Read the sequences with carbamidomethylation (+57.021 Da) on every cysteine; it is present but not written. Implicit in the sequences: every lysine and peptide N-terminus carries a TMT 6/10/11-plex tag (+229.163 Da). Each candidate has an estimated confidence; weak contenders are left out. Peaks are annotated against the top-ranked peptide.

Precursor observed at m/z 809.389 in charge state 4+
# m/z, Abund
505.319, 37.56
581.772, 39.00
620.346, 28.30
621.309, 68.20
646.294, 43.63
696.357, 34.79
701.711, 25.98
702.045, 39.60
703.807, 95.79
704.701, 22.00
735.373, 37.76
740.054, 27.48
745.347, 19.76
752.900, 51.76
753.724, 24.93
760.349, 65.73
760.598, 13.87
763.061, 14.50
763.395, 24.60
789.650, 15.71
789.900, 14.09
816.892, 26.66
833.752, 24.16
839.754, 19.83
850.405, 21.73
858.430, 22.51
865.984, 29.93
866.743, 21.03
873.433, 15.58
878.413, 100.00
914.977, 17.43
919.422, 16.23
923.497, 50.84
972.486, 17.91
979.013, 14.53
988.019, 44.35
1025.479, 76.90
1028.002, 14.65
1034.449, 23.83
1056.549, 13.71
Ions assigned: 505.319 is y2 | 620.346 is y3 | 735.373 is y4 | 850.405 is y5 | 745.347 is y8++ | 858.430 is y10++ | 914.977 is y11++ | 972.486 is y12++ | 621.309 is b3 | 878.413 is b5 | 1025.479 is b6 | 581.772 is b7++ | 646.294 is b8++ | 703.807 is b9++ | 760.349 is b10++ | 816.892 is b11++ | 873.433 is b12++ | 701.711 is b13+++ | 740.054 is b14+++ | 919.422 is y6-H3PO4 | 1034.449 is y7-H3PO4 | 696.357 is y8-H3PO4++ | 752.900 is y9-H3PO4++ | 865.984 is y11-H3PO4++ | 923.497 is y12-H3PO4++ | 988.019 is y13-H3PO4++ | 1028.002 is y13-H2O++ | 1056.549 is y14-H3PO4++ | 702.045 is b13+++ M+1
Possible sequences: {"EFDQEFHEDILLKDS(+79.97)DDDEK": "near certain"}
Calculated mass: 3233.5262 Da
Matched intensity: 84%
Bond coverage: 15 of 19
Source protein: WD repeat-containing protein, putative (PF3D7_1409000, Q8IM06)
Residues: 197-216
Species: Plasmodium falciparum
Stretches of unproven order: E1-D3, Q4-E5, E19-K20

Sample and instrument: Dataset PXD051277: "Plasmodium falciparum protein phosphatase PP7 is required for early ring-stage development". Organism of origin: Plasmodium falciparum 3D7. The study examines the role of the calcium-dependent phosphatase PP7 in asexual blood-stage Plasmodium falciparum using a rapamycin-inducible DiCre gene disruption line. Schizonts from vehicle (DMSO) and rapamycin-treated PP7-HA:loxP parasites (five replicates each) were pooled into one TMT10plex set for phosphoproteomics, so each run mixes both conditions. For digestion, trypsin was used. Mass spectrometer Orbitrap Eclipse, fragmentation CID.